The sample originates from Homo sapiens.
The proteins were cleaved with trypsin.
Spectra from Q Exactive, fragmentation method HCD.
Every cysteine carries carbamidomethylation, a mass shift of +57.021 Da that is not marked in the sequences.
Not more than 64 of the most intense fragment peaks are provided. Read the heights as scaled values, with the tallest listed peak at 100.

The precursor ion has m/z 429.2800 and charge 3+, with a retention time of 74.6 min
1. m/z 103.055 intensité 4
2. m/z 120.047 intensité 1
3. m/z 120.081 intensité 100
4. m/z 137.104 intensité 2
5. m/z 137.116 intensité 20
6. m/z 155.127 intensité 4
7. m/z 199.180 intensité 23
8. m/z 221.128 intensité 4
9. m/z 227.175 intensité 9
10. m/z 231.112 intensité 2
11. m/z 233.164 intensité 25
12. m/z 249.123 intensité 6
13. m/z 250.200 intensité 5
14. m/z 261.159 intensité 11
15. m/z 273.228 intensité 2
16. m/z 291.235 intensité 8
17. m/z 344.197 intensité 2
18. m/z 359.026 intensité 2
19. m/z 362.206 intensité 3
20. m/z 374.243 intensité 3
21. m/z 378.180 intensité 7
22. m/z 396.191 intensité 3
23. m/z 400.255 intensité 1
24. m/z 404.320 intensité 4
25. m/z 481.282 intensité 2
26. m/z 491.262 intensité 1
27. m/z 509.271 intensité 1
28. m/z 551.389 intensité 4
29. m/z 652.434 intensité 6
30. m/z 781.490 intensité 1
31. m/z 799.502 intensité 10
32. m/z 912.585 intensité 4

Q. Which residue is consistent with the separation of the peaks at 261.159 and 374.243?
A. Observed 113.084, residue mass 113.084, matched to leucine or isoleucine (L/I).

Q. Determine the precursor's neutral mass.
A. First m/z − 1.00728, then × 3: 1284.818 Da.

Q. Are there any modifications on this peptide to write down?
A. Yes. The peptide carries the following: a heavy SILAC label on K9 and a heavy SILAC label on K10.

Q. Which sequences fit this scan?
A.
  FLLLFTFLK(+8.01)K(+8.01) [0.99]

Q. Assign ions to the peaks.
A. y1 = 155.13; y2 = 291.24; y3 = 404.32; y4 = 551.39; y5 = 652.43; y6 = 799.50; y6^2 = 400.26; y7 = 912.59; b2 = 261.16; b3 = 374.24; y1-H2O = 137.12; y6-H2O = 781.49; a2 = 233.16; internal LL-CO = 199.18; internal FT-CO = 221.13; internal LL = 227.18; internal FT-H2O = 231.11; internal FT = 249.12; internal LK(+8.01) = 250.20; internal LFT-H2O = 344.20; internal LFT = 362.21; internal FTF-H2O = 378.18; internal FTF = 396.19; internal LFTF = 509.27; immonium F = 120.08

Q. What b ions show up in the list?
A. b2 and b3.